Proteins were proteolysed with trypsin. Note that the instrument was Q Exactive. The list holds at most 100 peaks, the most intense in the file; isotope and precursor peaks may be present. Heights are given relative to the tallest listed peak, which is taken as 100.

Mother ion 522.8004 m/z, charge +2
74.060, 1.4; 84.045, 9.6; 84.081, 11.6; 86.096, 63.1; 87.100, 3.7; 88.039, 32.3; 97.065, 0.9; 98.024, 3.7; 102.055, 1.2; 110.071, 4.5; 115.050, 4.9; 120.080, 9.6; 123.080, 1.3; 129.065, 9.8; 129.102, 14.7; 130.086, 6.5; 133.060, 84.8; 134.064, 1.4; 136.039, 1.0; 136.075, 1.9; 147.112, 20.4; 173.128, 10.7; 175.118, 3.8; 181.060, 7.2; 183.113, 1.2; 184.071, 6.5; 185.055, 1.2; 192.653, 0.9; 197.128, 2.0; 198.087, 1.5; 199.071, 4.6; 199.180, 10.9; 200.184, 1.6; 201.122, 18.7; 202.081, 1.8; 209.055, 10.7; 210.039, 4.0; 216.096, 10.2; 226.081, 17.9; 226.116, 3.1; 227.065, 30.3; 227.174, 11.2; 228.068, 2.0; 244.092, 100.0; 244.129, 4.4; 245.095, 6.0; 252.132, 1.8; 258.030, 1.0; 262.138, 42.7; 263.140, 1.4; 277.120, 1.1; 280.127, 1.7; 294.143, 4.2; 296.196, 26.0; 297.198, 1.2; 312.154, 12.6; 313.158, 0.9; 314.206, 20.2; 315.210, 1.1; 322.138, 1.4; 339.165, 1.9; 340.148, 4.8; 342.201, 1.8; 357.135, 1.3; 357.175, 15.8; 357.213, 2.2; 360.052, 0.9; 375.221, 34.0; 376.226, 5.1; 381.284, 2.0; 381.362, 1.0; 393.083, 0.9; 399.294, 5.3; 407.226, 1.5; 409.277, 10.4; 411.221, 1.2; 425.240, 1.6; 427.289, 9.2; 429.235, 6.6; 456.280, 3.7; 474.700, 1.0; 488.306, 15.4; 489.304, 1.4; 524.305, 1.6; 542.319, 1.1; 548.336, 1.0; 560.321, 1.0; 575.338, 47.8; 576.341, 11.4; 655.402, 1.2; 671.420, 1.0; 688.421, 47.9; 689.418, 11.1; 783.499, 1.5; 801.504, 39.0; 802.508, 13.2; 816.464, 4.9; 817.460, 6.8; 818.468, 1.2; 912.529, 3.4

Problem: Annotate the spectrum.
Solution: 84.045 (imm(Q-NH3)), 84.081 (imm(K-NH3)), 86.096 (imm(L/I)), 87.100 (imm(L/I) 13C), 88.039 (a1), 129.102 (y1-H2O), 130.086 (y1-NH3), 147.112 (y1), 173.128 (internal-LS-CO), 183.113 (internal-LS-H2O), 199.180 (internal-LL-CO), 200.184 (internal-LL-CO 13C), 201.122 (internal-LS), 216.096 (a2), 226.081 (b2-H2O), 227.065 (b2-NH3), 227.174 (internal-LL), 228.068 (b2-NH3 13C), 244.092 (b2), 244.129 (y2-H2O), 245.095 (b2 13C), 262.138 (y2), 263.140 (y2 13C), 296.196 (internal-LLS-H2O), 297.198 (internal-LLS-H2O 13C), 314.206 (internal-LLS), 315.210 (internal-LLS 13C), 339.165 (b3-H2O), 340.148 (b3-NH3), 342.201 (internal-ILD), 357.175 (b3), 357.213 (y3-H2O), 375.221 (y3), 376.226 (y3 13C), 427.289 (internal-LLSI), 429.235 (internal-SILD), 456.280 (y8-H2O++), 488.306 (y4), 575.338 (y5), 576.341 (y5 13C), 688.421 (y6), 783.499 (y7-H2O), 801.504 (y7), 802.508 (y7 13C), 912.529 (y8-NH3)

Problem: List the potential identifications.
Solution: DQLLSILDK (99%)